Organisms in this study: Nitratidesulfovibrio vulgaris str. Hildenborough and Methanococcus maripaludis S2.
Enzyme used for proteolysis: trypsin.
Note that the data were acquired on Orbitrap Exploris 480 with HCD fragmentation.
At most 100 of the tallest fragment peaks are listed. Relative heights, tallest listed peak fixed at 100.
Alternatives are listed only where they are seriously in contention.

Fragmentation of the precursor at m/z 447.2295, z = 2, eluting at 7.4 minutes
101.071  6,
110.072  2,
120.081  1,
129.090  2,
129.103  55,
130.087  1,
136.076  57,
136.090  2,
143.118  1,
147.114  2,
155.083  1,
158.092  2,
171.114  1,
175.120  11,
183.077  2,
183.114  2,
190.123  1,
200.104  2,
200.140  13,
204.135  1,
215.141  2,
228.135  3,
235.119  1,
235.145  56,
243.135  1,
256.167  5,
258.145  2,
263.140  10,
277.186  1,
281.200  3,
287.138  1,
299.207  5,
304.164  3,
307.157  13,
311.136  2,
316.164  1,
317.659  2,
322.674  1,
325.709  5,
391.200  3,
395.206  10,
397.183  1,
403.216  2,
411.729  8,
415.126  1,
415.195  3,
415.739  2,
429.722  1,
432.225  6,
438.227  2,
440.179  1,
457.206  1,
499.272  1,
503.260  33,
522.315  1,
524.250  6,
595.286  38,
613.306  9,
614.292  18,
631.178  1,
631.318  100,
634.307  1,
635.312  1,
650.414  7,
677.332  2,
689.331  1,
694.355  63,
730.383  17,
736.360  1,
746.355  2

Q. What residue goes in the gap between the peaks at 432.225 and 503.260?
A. That is a gap of 71.035, so it matches alanine (A) (residue mass 71.037).

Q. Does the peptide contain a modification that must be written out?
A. The answer is no.

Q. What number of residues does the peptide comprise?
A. A total of 7 residues.

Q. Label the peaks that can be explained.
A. y1 at 175.120, y2 at 304.164, y3 at 432.225, y4 at 503.260, y5 at 631.318, y5^2 at 316.164, y6 at 730.383, b2 at 263.140, b3 at 391.200, y1-NH3 at 158.092, y2-NH3 at 287.138, y3-NH3 at 415.195, y5-H2O at 613.306, y5-NH3 at 614.292, y5-H2O^2 at 307.157, a2 at 235.145, parent-H2O^2 at 438.227, internal QA at 200.104, internal VQ at 228.135, internal QAQE at 457.206, immonium Q at 101.071, immonium Y at 136.076

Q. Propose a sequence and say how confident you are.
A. YVQAQER
Assignment confidence: very strong, 99%
Apparently also in the isolation window: AKVAEGYR/2 at m/z 447.25, with b2 at 200.140, b3 at 299.207, y3 at 395.206, y4 at 524.250, y5 at 595.286, y6 at 694.355